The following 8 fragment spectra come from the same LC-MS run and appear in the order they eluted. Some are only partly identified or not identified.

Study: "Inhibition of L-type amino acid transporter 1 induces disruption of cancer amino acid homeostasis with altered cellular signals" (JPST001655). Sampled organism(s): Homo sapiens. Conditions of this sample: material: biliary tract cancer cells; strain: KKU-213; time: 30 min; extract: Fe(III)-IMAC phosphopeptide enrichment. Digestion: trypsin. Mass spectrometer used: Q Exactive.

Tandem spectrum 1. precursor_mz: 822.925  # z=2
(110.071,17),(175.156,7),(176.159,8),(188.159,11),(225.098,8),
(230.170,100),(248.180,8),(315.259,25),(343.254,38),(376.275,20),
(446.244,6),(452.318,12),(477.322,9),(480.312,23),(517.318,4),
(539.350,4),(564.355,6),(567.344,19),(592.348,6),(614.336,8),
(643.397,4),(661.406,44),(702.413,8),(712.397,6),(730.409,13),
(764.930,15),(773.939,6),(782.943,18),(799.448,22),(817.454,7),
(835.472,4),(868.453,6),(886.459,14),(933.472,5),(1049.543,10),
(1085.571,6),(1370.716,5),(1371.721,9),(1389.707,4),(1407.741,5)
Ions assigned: 376.275 (y1+ +K(+229.16)), 477.322 (y2+ +T), 564.355 (y3+ +S), 661.406 (y4+ +P), 343.254 (b1+ +(+229.16)-L), 480.312 (b2+ +H), 567.344 (b3+ +S), 730.409 (b4+ +Y), 643.397 (y4-H2O+), 712.397 (b4-H2O+), 886.459 (b6-H3PO4+), 315.259 (a1+), 452.318 (a2+), 539.350 (a3+), 702.413 (a4+), 773.939 (precursor-H3PO4++), 225.098 (HS internal), 110.071 (imm H), 230.170 (cleaved tag)
Proposed peptide: (+229.16)-LHSYSS(+79.97)PSTK(+229.16) - 85%; alternatively (+229.16)-LHSYS(+79.97)SPSTK(+229.16) - 15%
These differ only in where the modification sits.
Modified residues: a TMT 6/10/11-plex tag on the N-terminus, phosphorylation on S6 and a TMT 6/10/11-plex tag on K10 | Share of listed intensity explained: 68% | Bonds covered: 8 of 9 | Residues the ladder does not order: S5-S6

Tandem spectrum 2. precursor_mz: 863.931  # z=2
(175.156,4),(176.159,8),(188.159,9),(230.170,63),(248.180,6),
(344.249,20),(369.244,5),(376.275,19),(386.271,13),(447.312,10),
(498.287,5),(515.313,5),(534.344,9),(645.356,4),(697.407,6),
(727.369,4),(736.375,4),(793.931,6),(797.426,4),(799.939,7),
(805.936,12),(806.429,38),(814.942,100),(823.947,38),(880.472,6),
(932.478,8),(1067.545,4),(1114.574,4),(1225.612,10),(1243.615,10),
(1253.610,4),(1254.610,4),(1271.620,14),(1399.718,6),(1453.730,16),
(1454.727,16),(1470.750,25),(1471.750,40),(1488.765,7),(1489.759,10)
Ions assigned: 376.275 (y1+ +K(+229.16)), 447.312 (y2+ +A), 534.344 (y3+ +S), 697.407 (y4+ +Y), 386.271 (b1+ +(+229.16)-R), 515.313 (b2+ +E), 806.429 (b5+ +FSG), 880.472 (y7-H3PO4+), 1114.574 (y9-H3PO4+), 1243.615 (y10-H3PO4+), 498.287 (b2-NH3+), 645.356 (b3-NH3+), 932.478 (b7-H3PO4+), 1253.610 (b10-H3PO4+), 814.942 (precursor-H3PO4++), 230.170 (cleaved tag), 1254.610 (b10-H3PO4+ M+1)
Proposed peptide: (+229.16)-REFSGGS(+79.97)YSAK(+229.16) - 95%; alternatively (+229.16)-REFS(+79.97)GGSYSAK(+229.16) - 5%
These differ only in where the modification sits.
Modified residues: a TMT 6/10/11-plex tag on the N-terminus, phosphorylation on S7 and a TMT 6/10/11-plex tag on K11 | Share of listed intensity explained: 53% | Bonds covered: 7 of 10 | Residues the ladder does not order: F3-G5, G6-S7

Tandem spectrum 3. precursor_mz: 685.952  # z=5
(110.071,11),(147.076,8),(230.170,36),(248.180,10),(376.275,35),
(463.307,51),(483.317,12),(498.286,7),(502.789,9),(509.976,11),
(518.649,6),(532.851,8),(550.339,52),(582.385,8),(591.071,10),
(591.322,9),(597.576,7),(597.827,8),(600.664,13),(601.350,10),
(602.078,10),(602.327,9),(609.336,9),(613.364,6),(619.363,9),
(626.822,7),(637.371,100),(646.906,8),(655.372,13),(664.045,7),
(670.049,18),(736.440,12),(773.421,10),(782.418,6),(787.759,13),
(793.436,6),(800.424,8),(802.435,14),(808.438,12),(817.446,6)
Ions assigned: no assignments
Proposed peptide: no reliable match

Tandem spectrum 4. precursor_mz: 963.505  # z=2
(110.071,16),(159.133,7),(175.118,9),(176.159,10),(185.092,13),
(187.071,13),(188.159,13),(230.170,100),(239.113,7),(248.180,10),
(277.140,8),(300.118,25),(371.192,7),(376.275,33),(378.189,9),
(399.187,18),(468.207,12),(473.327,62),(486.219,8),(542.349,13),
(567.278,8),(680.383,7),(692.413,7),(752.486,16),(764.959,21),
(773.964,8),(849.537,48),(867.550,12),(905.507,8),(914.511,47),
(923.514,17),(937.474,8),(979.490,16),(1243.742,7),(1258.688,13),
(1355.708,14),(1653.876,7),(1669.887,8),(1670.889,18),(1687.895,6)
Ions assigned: 376.275 (y1+ +K(+229.16)), 473.327 (y2+ +P), 185.092 (b2+ +(+42.01)-AA), 300.118 (b3+ +D), 399.187 (b4+ +V), 486.219 (b5+ +S), 979.490 (b9+), 542.349 (y3-H3PO4+), 752.486 (y5-H3PO4+), 849.537 (y6-H3PO4+), 1243.742 (y9-H3PO4+), 764.959 (y12-H3PO4++), 468.207 (b5-H2O+), 567.278 (b6-H2O+), 1355.708 (b13-H3PO4+), 371.192 (a4+), 914.511 (precursor-H3PO4++), 187.071 (AD internal), 239.113 (TH internal), 110.071 (imm H), 230.170 (cleaved tag)
Proposed peptide: (+42.01)-AADVSVTHRPPLS(+79.97)PK(+229.16) - 99%
Modified residues: acetylation on the N-terminus, phosphorylation on S13 and a TMT 6/10/11-plex tag on K15 | Share of listed intensity explained: 73% | Bonds covered: 7 of 14 | Residues the ladder does not order: A1-A2, V6-R9, P10-S13

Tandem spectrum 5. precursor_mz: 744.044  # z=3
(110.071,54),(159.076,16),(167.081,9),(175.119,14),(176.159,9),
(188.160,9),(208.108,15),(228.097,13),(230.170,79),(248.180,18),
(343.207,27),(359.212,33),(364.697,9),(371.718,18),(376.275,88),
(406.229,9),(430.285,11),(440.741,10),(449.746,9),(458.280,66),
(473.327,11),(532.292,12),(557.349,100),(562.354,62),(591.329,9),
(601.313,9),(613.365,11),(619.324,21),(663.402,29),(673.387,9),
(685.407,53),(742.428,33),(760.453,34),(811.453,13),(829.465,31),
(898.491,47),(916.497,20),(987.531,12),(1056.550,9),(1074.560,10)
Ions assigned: 376.275 (y1+ +K(+229.16)), 562.354 (y2+ +W), 663.402 (y3+ +T), 760.453 (y4+ +P), 359.212 (b1+ +(+229.16)-E), 458.280 (b2+ +V), 557.349 (b3+ +V), 685.407 (b4+ +Q), 742.428 (b5+ +G), 829.465 (b6+ +S), 916.497 (b7+ +S), 987.531 (b8+ +A), 1074.560 (b9+ +S), 811.453 (b6-H2O+), 1056.550 (b9-H2O+), 430.285 (a2+), 159.076 (SA internal), 230.170 (cleaved tag)
Proposed peptide: (+229.16)-EVVQGSSASAASS(+79.97)PTWK(+229.16) - 75%; alternatively (+229.16)-EVVQGSSASAAS(+79.97)SPTWK(+229.16) - 20%
These differ only in where the modification sits.

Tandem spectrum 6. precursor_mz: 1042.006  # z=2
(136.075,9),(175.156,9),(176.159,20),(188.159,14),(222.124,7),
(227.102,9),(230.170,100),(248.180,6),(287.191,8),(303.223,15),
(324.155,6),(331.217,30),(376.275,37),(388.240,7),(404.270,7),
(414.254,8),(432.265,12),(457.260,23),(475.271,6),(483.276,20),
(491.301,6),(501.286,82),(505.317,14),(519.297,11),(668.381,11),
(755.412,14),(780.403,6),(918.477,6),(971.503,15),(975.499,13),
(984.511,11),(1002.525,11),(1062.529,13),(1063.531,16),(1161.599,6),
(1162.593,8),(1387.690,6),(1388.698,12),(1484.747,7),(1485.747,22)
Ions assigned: 376.275 (y1+ +K(+229.16)), 505.317 (y2+ +E), 668.381 (y3+ +Y), 755.412 (y4+ +S), 918.477 (y5+ +Y), 975.499 (y6+ +G), 1062.529 (y7+ +S), 1161.599 (y8+ +V), 1387.690 (y10+ +PE), 1484.747 (y11+ +P), 331.217 (b1+ +(+229.16)-T), 432.265 (b2+ +T), 414.254 (b2-H2O+), 501.286 (b3-H3PO4+), 303.223 (a1+), 404.270 (a2+), 227.102 (PE internal), 324.155 (PPE internal), 136.075 (imm Y), 230.170 (cleaved tag), 1063.531 (y7+ M+1), 1162.593 (y8+ M+1)
Proposed peptide: (+229.16)-TTS(+79.97)PPEVSGYSYEK(+229.16) - 98%
Modified residues: a TMT 6/10/11-plex tag on the N-terminus, phosphorylation on S3 and a TMT 6/10/11-plex tag on K14 | Share of listed intensity explained: 67% | Bonds covered: 12 of 13 | Residues the ladder does not order: P5-E6

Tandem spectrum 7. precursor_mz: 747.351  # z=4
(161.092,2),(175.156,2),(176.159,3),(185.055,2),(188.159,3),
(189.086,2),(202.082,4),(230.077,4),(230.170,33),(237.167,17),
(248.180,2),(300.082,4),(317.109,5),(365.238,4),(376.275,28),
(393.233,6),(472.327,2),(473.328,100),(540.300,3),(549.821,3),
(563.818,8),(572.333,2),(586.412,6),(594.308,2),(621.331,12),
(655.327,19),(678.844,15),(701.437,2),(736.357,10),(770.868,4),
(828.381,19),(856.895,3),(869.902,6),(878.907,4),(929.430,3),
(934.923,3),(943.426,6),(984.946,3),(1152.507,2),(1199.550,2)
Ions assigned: 376.275 (y1+ +K(+229.16)), 473.328 (y2+ +P), 237.167 (y2++), 586.412 (y3+ +L), 701.437 (y4+ +D), 393.233 (b1+ +(+229.16)-Y), 540.300 (b2+ +F), 655.327 (b3+ +D), 563.818 (b5++ +NK(+229.16)), 621.331 (b6++ +D), 678.844 (b7++ +D), 736.357 (b8++ +D), 770.868 (b9-H3PO4++), 828.381 (b10-H3PO4++), 878.907 (b11-H3PO4++), 943.426 (b12-H3PO4++), 365.238 (a1+), 161.092 (TS-CO internal), 189.086 (TS internal), 202.082 (SN internal), 230.077 (DN internal), 317.109 (SND internal), 230.170 (cleaved tag)
Proposed peptide: (+229.16)-YFDNK(+229.16)DDDS(+79.97)DTETSNDLPK(+229.16) - 98%
Modified residues: a TMT 6/10/11-plex tag on the N-terminus, a TMT 6/10/11-plex tag on K5, phosphorylation on S9 and a TMT 6/10/11-plex tag on K19 | Share of listed intensity explained: 87% | Bonds covered: 11 of 18 | Residues the ladder does not order: N4-K5, S9-N15

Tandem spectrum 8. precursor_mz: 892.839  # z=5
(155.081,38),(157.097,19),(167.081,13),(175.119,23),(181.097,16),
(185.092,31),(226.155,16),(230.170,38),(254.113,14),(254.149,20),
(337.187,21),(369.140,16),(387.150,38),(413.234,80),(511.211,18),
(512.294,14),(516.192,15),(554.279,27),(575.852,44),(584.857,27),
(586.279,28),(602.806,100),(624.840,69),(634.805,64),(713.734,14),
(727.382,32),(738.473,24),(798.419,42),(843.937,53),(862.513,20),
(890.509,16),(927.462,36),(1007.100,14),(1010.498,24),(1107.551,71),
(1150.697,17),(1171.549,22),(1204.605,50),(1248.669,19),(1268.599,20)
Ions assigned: 175.119 (y1+ +R), 512.294 (y4+ +SHL), 727.382 (y6+ +SQ), 798.419 (y7+ +A), 927.462 (y8+ +E), 1171.549 (y10+ +PM(+15.99)), 586.279 (y10++), 1268.599 (y11+ +P), 634.805 (y11++), 511.211 (b2+ +(+229.16)-NS(+79.97)), 1010.498 (y9-CH4SO+), 1107.551 (y10-CH4SO+), 554.279 (y10-CH4SO++), 1204.605 (y11-CH4SO+), 602.806 (y11-CH4SO++), 413.234 (b2-H3PO4+), 1248.669 (b7-H3PO4+), 624.840 (b7-H3PO4++), 254.149 (PGV internal), 387.150 (PSSD internal), 516.192 (PSSDE internal), 230.170 (cleaved tag)
Proposed peptide: (+229.16)-NS(+79.97)PVTK(+229.16)T(+79.97)PPRDLPTIPGVTSPSSDEPPM(+15.99)EASQSHLR - 40%; alternatively (+229.16)-NS(+79.97)PVTK(+229.16)TPPRDLPTIPGVTS(+79.97)PSSDEPPM(+15.99)EASQSHLR - 15%; alternatively (+229.16)-NS(+79.97)PVT(+79.97)K(+229.16)TPPRDLPTIPGVTSPSSDEPPM(+15.99)EASQSHLR - 10%; alternatively (+229.16)-NS(+79.97)PVTK(+229.16)TPPRDLPTIPGVTSPSS(+79.97)DEPPM(+15.99)EASQSHLR - 10%
These differ only in where the modification sits.